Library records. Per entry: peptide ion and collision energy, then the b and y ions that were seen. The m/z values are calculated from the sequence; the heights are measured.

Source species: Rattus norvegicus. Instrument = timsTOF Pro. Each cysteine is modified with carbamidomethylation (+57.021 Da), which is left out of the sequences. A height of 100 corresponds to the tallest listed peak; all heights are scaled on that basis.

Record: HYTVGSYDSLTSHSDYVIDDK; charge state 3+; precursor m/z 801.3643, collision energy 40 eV
<pre>
262.14 : 100 <y2>
323.15 : 32 <b6(2+)>
377.17 : 95 <y3>
490.25 : 73 <y4>
907.39 : 51 <b16(2+)>
956.92 : 54 <b17(2+)>
1013.46 : 42 <b18(2+)>
1051.48 : 73 <y19(2+)>
1091.50 : 64 <y9>
1123.51 : 14 <b10>
1133.01 : 67 <y20(2+)>
1178.53 : 61 <y10>
</pre>

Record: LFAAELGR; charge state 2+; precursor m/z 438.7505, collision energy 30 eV
<pre>
261.16 : 100 <b2>
332.20 : 49 <b3>
345.22 : 93 <y3>
474.27 : 66 <y4>
545.30 : 89 <y5>
616.34 : 98 <y6>
763.41 : 68 <y7>
</pre>

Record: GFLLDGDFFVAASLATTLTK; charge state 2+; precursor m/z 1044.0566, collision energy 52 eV
<pre>
431.27 : 48 <b4>
546.29 : 57 <b5>
563.34 : 29 <y5>
718.34 : 34 <b7>
747.46 : 55 <y7>
834.49 : 100 <y8>
865.41 : 28 <b8>
905.53 : 32 <y9>
976.57 : 43 <y10>
1012.48 : 41 <b9>
1222.70 : 60 <y12>
</pre>

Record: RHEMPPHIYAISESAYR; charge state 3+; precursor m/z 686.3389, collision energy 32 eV
<pre>
374.68 : 59 <b6(2+)>
409.22 : 31 <y3>
443.21 : 100 <b7(2+)>
496.25 : 22 <y4>
499.75 : 57 <b8(2+)>
554.25 : 40 <b4>
581.28 : 29 <b9(2+)>
616.80 : 52 <b10(2+)>
625.29 : 41 <y5>
651.30 : 28 <b5>
712.33 : 10 <y6>
748.36 : 27 <b6>
752.38 : 36 <y13(2+)>
781.38 : 54 <b13(2+)>
825.41 : 21 <y7>
896.45 : 20 <y8>
1059.51 : 45 <y9>
1172.59 : 36 <y10>
1309.65 : 23 <y11>
</pre>

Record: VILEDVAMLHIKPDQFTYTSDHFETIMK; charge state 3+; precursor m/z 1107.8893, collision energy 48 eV
<pre>
278.15 : 52 <y2>
570.31 : 79 <b5>
621.33 : 46 <y5>
669.38 : 37 <b6>
736.84 : 61 <y12(2+)>
740.42 : 37 <b7>
768.40 : 81 <y6>
787.93 : 30 <b14(2+)>
874.40 : 57 <y14(2+)>
905.45 : 50 <y7>
925.50 : 46 <b16(2+)>
980.44 : 100 <y16(2+)>
1044.49 : 34 <y17(2+)>
1057.55 : 35 <b18(2+)>
1107.51 : 97 <y9>
1108.08 : 71 <b19(2+)>
1121.60 : 43 <b10>
1169.56 : 52 <y19(2+)>
1208.56 : 19 <y10>
1209.11 : 39 <b21(2+)>
1226.10 : 79 <y20(2+)>
1234.69 : 20 <b11>
1327.14 : 87 <y22(2+)>
1362.78 : 22 <b12>
</pre>